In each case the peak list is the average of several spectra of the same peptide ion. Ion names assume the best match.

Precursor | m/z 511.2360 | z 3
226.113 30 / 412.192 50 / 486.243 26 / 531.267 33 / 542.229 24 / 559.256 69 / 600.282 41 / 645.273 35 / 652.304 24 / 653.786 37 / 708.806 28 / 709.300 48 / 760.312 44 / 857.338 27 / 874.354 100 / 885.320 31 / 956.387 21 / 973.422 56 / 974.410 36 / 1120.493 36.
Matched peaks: b2+ 226.113, b3+ 412.192, y4+ 486.243, a4+ 531.267, b4-NH3+ 542.229, b4+ 559.256, y5+ 600.282, y10-NH3++ 645.273, y10++ 653.786, y11-NH3++ 709.300, y6+ 760.312, y7+ 874.354, y8-NH3+ 956.387, y8+ 973.422, y8+ M+1 974.410, y9+ 1120.493
Top candidate: PQWFVNC(cam)NHMAK
Certainty: 99%
Modifications: carbamidomethylation on C7
Backbone bonds with an ion: 7 of 11

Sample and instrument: In terms of species, the sample is from Zea mays. Dissociation method: CID.